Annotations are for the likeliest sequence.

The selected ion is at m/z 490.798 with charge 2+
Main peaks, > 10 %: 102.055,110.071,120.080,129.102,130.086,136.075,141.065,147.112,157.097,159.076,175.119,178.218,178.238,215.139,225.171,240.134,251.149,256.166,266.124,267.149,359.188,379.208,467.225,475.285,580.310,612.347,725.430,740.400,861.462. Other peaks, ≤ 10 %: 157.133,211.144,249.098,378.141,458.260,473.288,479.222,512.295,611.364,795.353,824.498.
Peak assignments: 147.112 (y1 +K) | 475.285 (y4 +QLS) | 612.347 (y5 +H) | 725.430 (y6 +L) | 824.498 (y7 +V) | 157.097 (b2 +GV) | 256.166 (b3 +V) | 130.086 (y1-NH3) | 458.260 (y4-NH3) | 129.102 (a2) | 379.208 (internal LHQ) | 110.071 (imm. H)
Ranking:
  GVVLHQLSK (confidence 99%)
Mods: none | Monoisotopic mass: 979.5815 Da | Share of listed intensity explained: 29% | Cleavages seen: 5 of 8 | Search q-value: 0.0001 | Order not fixed by the main ion series: G1-V2, Q6-S8

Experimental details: Biological source: Arabidopsis thaliana. The sample: strain: Col-0; method: IP-MS, 140 min gradient, Orbitrap. Proteolysis: trypsin. The fragmentation method was HCD.